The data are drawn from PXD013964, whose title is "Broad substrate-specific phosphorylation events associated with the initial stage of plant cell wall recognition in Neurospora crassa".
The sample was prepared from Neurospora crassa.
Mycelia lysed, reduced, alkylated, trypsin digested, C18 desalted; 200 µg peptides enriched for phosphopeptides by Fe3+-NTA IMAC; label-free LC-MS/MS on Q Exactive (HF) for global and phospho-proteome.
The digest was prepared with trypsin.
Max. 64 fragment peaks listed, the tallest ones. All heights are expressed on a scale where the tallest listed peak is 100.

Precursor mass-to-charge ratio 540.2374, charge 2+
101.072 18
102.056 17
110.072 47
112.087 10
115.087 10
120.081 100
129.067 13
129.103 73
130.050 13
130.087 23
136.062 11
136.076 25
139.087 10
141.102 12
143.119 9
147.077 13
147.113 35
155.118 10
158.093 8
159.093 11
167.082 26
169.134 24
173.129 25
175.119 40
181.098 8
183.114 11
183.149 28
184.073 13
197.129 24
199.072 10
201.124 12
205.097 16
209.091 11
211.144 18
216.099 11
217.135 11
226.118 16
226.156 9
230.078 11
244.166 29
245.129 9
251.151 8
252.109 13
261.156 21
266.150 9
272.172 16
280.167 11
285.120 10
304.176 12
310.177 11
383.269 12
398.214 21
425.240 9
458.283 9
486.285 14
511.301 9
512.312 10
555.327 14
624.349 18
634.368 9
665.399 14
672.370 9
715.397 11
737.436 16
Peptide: TNS[Phospho]WLHNK
P(correct): 0.95
Formula: C44H67N14O16P; Mass error: +0.5 ppm; Explained intensity: 24%; Backbone bonds with an ion: 5 of 7; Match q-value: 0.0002; Observed mass: 1078.460 Da; Order not fixed by the main ion series: T1-N2, S3-W4
Interpreted peaks: y1-H2O = 129.10, immonium H = 110.07, y1 = 147.11, y1-NH3 = 130.09, y3 = 398.21, y2 = 261.16, b2 = 216.10, immonium W = 159.09, b2-NH3 = 199.07, b3-H3PO4 = 285.12, y4 = 511.30